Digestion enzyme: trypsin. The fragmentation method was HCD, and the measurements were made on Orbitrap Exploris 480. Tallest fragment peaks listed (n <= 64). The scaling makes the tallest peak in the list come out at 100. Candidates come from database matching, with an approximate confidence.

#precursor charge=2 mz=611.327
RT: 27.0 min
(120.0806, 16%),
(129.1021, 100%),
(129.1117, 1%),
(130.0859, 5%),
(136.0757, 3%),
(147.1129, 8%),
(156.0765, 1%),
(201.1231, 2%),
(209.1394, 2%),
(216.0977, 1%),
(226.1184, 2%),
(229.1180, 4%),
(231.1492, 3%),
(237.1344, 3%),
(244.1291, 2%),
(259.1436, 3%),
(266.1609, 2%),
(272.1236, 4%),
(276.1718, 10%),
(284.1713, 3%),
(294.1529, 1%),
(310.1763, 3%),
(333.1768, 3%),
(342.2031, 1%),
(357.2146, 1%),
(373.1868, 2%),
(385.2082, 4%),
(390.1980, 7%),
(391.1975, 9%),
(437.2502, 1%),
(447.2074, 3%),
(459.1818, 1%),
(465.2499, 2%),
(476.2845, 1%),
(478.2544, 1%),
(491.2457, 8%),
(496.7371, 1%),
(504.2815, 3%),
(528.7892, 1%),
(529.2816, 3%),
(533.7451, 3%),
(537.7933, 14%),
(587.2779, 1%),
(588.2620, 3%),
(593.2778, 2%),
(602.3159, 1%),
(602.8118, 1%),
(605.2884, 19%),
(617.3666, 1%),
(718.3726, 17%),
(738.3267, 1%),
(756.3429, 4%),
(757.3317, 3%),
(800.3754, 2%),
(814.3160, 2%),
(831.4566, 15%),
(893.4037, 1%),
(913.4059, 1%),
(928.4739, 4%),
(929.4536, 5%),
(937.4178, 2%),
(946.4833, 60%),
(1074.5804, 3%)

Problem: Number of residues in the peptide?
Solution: Length: 11 residues.

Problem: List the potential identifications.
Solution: FKDLINTGGEK (confidence 99%)

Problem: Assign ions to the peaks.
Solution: 129.1021 y1-H2O, 605.2884 y6, 718.3726 y7, 120.0806 imm F, 831.4566 y8, 537.7933 y10^2, 276.1718 b2, 391.1975 b3, 147.1129 y1, 491.2457 y5, 390.1980 y4, 929.4536 y9-NH3, 130.0859 y1-NH3, 229.1180 internal DL, 259.1436 b2-NH3, 1074.5804 y10, 588.2620 y6-NH3, 529.2816 y10-NH3^2, 504.2815 b4, 333.1768 y3, 244.1291 internal KD, 201.1231 internal DL-CO, 373.1868 b3-H2O, 216.0977 internal NT, 602.8118 prec-NH3^2, 476.2845 a4, 357.2146 internal KDL, 617.3666 b5, 342.2031 internal DLI, 602.3159 prec-H2O^2, 528.7892 y10-H2O^2, 587.2779 y6-H2O

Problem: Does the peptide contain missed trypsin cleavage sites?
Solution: Number missed: 1, directly after K2.

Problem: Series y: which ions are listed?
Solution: y1, y3, y4, y5, y6, y7, y8 and y10.

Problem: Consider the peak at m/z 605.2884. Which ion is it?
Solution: What appears at m/z 605.2884 is y6, namely the last 6 residues (NTGGEK), charge 1+.

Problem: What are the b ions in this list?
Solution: b2, b3, b4 and b5.